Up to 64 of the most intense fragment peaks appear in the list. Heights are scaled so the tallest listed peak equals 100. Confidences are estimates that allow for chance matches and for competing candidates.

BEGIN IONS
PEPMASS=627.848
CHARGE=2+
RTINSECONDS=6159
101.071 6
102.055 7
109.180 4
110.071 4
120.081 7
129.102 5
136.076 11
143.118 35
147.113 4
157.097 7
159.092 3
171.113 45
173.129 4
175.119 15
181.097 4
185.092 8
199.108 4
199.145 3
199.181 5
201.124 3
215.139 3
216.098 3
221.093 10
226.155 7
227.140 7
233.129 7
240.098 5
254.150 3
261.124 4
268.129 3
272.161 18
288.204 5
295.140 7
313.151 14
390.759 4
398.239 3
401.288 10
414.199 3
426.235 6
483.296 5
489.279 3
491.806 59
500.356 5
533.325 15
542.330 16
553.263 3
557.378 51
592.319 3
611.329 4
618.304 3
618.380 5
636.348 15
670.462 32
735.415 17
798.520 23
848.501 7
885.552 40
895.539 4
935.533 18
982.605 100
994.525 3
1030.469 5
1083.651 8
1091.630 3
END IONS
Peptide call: YGVSLVFTNVR
Reliability: highly likely, 90%
Other candidates: none in contention
Modified residues: none
Intensity explained: 14%
Cleavages seen: 8 of 10
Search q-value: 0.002
Measured neutral mass: 1253.681 Da
Explained peaks:
120.08: F immonium
136.08: Y immonium
175.12: y1
221.09: b2
489.28: y4
636.35: y5
735.42: y6
848.50: y7
935.53: y8
1091.63: y10

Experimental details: The study examines protein phosphorylation changes in conditioned seeds of the root parasitic weed branched broomrape during early germination induced by the synthetic strigolactone analog rac-GR24. Conditioned seeds were treated with GR24 or water for 30 min and 6 h, and peptides before and after phosphopeptide enrichment were profiled. Only one run is deposited here. Recorded for this sample: organism: Phelipanche ramosa; material: seeds. The proteins underwent trypsin digestion. Run on Orbitrap Exploris 240, fragmented with HCD.